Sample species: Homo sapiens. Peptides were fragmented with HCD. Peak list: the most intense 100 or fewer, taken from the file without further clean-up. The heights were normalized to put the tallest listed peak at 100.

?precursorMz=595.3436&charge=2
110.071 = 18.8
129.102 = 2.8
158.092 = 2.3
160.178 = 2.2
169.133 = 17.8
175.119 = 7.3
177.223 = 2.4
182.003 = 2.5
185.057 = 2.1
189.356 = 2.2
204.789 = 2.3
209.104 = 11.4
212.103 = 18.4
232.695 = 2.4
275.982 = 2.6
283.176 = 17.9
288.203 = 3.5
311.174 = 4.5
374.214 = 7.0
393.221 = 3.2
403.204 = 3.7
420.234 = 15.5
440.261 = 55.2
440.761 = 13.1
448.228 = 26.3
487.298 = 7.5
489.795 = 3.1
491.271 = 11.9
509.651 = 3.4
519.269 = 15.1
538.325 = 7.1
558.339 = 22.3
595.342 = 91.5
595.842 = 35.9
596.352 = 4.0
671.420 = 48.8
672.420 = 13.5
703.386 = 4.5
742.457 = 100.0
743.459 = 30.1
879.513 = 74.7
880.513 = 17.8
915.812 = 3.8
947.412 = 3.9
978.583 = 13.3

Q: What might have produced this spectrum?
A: GGPVHALAIQAR
ID confidence: very high
Runners-up: none in contention

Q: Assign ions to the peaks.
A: 742.46 [y(7)] | 595.34 [p(2+)] | 879.51 [y(8)] | 440.26 [y(8)(2+)] | 671.42 [y(6)] | 595.84 [p(2+) iso1] | 743.46 [y(7) iso1] | 448.23 [b(5)] | 558.34 [y(5)] | 110.07 [imm. H] | 212.10 [b(3)] | 283.18 [a(4)] | 880.51 [y(8) iso1] | 420.23 [a(5)] | 519.27 [b(6)] | 672.42 [y(6) iso1] | 978.58 [y(9)] | 440.76 [y(8)(2+) iso1] | 491.27 [a(6)] | 209.10 [int. HA] | 487.30 [y(4)] | 175.12 [y(1)] | 538.33 [y(10)(2+)] | 374.21 [y(3)] | 703.39 [b(8)] | 311.17 [b(4)] | 393.22 [int. HALA] | 489.80 [y(9)(2+)] | 158.09 [y(1)-17]

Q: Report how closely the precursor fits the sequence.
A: Using the theoretical m/z of 595.3436, one obtains an error of -0.1 ppm.

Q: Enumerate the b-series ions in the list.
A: b3, b4, b5, b6 and b8.